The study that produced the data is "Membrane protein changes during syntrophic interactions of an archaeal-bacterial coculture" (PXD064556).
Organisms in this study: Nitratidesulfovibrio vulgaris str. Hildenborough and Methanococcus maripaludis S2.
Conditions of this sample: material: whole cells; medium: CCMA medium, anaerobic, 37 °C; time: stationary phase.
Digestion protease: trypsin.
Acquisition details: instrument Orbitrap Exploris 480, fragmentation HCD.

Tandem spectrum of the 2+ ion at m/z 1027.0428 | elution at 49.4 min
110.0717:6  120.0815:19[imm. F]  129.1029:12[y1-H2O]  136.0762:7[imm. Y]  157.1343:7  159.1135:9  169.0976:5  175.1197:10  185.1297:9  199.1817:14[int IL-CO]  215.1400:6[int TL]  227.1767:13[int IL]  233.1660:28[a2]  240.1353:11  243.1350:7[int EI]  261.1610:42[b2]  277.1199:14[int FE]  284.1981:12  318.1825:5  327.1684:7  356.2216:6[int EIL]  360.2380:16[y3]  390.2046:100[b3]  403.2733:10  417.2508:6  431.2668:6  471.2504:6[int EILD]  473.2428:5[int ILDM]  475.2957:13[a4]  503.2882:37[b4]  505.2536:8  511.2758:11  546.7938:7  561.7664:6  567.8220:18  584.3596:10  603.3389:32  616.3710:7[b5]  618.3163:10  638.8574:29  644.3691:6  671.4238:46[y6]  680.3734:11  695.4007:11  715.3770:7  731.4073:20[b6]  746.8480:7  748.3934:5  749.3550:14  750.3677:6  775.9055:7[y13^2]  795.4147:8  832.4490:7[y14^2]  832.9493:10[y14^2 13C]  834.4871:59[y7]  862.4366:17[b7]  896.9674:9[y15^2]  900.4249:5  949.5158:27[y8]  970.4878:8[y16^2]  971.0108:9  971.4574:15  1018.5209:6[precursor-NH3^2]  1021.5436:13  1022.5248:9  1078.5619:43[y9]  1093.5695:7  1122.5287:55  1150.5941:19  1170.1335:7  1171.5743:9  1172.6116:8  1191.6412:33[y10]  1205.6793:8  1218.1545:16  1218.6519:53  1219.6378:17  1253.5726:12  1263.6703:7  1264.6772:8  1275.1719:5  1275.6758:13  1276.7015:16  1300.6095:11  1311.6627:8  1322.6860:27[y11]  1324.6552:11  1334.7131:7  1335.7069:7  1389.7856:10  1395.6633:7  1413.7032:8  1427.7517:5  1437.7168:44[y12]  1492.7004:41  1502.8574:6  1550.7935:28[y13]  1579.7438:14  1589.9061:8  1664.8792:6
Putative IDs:
#1 IFEILDMLEDYPTLGRK	99%
PTMs: none
Error: +5.3 ppm
Matched intensity: 49%
Bond coverage: 12 of 16
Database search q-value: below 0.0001
Protein match: Radical SAM domain protein (DVU_3003, Q726V3)
Residues: 153-169
Observed mass: 2052.071 Da
Order not fixed by the main ion series: P12-L14, G15-K17
Probably mixed in: ALAATRPGPADLAALLSPAAMPYLEDMAQR/3 at m/z 1027.88, with y1 175.1197, b2 185.1297, b11 1021.5436, y9 1122.5287, y10 1253.5726, b14 1276.7015, b15 1389.7856, y13 1492.7004, y14 1579.7438, b17 1589.9061